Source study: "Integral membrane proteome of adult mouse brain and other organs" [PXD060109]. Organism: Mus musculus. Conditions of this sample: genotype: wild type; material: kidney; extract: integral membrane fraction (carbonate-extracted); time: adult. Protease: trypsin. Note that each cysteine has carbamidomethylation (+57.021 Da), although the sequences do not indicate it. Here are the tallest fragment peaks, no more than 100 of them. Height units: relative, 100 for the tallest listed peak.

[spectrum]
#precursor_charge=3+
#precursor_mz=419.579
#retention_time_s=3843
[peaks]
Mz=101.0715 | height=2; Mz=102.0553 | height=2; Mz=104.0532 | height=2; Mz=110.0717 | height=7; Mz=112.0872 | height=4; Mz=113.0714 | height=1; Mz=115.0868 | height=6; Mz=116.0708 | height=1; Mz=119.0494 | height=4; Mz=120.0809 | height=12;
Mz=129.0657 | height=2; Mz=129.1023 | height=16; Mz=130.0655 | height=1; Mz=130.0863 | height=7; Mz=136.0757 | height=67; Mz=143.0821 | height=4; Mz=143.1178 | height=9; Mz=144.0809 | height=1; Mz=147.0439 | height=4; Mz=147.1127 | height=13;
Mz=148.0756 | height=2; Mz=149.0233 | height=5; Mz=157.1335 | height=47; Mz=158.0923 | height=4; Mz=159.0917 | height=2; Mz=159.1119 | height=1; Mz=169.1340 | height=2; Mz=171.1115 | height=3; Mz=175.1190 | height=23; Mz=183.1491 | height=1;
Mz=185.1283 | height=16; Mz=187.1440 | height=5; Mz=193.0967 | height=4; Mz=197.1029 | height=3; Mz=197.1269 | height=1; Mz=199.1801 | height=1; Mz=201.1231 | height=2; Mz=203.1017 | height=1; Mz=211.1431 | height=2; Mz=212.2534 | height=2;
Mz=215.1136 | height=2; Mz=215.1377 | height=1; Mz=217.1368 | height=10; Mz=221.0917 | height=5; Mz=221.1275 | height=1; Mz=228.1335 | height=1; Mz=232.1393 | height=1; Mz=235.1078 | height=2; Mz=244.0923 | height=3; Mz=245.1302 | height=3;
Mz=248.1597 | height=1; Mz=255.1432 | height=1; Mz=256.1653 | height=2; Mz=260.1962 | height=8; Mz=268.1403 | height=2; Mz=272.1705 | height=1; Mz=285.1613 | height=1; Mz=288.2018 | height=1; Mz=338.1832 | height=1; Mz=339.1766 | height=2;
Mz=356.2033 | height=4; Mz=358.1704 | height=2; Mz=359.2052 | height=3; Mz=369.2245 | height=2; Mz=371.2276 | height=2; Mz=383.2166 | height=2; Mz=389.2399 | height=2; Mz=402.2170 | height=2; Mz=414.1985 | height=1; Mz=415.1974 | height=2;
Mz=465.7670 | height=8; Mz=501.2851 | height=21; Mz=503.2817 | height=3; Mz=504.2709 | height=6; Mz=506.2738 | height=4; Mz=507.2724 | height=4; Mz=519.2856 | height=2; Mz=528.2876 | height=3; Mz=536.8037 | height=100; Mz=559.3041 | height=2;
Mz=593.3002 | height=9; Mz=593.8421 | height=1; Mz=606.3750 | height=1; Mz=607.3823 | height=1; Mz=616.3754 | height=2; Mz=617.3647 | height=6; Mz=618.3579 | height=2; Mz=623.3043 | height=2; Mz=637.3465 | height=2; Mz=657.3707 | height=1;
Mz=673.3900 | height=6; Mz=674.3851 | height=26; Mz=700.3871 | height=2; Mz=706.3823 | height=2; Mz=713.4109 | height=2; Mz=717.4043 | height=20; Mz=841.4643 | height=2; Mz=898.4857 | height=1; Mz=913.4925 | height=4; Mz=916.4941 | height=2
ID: ALAAGRPLFQGR
Conf.: near certain
Calculated mass: 1255.7149 Da | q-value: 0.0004 | Species: Mus musculus | Order not shown by the fragments: A1-L2, G5-R6, P7-L8, F9-Q10
Annotated peaks:
ion	m/z
y10 2+	536.8037
a2	157.1335
y1	175.1190
y9 2+	501.2851
y6	717.4043
b2	185.1283
immonium F	120.0809
y8 2+	465.7670
int AA-CO	115.0868
int AAGR	356.2033
y1-NH3	158.0923
y8-NH3	913.4925
y4	507.2724
int AA	143.0821
immonium R-NH3	112.0872
y6 2+	359.2052
y10-NH3 2+	528.2876
immonium Q	101.0715
b3	256.1653
int AG	129.0657
int PL	211.1431
y2-NH3	215.1136
y2	232.1393
int PL-CO	183.1491